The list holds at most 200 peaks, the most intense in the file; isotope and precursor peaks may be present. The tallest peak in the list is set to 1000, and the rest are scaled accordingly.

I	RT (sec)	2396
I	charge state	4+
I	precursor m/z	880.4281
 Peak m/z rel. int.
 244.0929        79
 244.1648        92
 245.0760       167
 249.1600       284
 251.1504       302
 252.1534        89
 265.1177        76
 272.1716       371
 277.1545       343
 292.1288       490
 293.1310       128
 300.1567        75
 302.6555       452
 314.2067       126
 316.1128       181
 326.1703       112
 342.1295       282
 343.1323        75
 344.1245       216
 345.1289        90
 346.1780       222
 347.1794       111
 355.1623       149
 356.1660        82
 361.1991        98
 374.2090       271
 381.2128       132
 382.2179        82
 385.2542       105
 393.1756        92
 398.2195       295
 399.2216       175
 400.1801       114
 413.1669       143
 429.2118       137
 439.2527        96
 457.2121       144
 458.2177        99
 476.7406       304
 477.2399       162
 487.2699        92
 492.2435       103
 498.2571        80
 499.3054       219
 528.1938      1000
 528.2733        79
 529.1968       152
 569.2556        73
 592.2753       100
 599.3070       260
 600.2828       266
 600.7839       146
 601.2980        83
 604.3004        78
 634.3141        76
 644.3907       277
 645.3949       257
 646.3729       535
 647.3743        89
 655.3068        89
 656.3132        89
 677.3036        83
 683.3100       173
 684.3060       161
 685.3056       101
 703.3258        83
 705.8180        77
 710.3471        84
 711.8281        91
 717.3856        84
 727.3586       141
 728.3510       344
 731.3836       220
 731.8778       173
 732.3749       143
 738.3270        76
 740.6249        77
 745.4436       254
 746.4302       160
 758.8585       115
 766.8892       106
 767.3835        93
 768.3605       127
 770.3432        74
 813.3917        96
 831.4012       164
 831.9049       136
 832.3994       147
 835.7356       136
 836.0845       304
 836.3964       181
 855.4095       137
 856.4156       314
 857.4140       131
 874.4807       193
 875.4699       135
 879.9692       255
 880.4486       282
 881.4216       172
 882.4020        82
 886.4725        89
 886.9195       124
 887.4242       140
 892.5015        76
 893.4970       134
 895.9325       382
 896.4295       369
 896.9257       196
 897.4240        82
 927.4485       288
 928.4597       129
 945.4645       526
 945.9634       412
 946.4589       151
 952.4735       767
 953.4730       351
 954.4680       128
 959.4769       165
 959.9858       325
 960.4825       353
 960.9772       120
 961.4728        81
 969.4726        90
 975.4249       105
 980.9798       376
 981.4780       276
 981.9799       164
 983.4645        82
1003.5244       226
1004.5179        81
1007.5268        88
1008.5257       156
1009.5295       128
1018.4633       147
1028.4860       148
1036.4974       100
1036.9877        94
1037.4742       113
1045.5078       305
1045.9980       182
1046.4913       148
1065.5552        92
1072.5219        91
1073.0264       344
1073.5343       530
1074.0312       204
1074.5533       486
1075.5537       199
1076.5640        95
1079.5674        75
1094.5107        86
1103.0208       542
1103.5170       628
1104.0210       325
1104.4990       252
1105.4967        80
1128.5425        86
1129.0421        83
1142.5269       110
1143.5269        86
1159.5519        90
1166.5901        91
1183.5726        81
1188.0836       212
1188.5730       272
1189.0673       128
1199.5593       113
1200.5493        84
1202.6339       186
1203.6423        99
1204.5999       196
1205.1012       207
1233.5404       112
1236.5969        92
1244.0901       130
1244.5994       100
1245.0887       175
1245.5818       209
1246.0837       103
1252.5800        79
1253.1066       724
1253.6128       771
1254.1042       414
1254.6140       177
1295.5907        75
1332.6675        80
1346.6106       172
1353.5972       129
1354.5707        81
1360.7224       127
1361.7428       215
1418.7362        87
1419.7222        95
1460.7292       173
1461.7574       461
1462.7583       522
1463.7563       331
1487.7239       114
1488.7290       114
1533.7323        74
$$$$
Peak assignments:
- y2+ +WR, 361.1991
- y3+ +H, 498.2571
- y4+ +T, 599.3070
- y4++, 300.1567
- y5+ +Q, 727.3586
- y6+ +Q, 855.4095
- y7+ +P, 952.4735
- y7++, 476.7406
- y8+ +L, 1065.5552
- y9+ +T, 1166.5901
- y12+ +SFS, 1487.7239
- y20++, 1204.5999
- y21++ +P, 1253.1066
- y21+++, 835.7356
- b2+ +LY, 277.1545
- b3+ +P, 374.2090
- y5-NH3+, 710.3471
- y10-NH3+, 1236.5969
- y21-H2O++, 1244.0901
- a2+, 249.1600
- y7++ isotope, 477.2399
- y7+ isotope, 953.4730
- y7+ 2nd isotope, 954.4680
- y20++ isotope, 1205.1012
- y21-H2O++ isotope, 1244.5994
- y21++ isotope, 1253.6128
- y21++ 2nd isotope, 1254.1042
- y21++ 3rd isotope, 1254.6140
- y12+ isotope, 1488.7290
First choice: LYPIPEDADPPESVEELHSFSTLPQQTHWR
ID confidence: highly likely
Molecular formula: C159H232N40O51 | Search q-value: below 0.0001 | From protein: Otoferlin (A0A0S4MK67) | Position in protein: 1629-1658 | Species: Echinococcus multilocularis | Precursor neutral mass: 3517.683 Da | Order taken from the database: L1-Y2, I4-D9, P11-H18, S19-S21, W29-R30

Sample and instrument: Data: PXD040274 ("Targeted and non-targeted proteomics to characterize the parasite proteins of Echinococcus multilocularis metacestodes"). The sample comes from Echinococcus multilocularis. The proteins had been digested by trypsin. MS2 fragmentation method: HCD.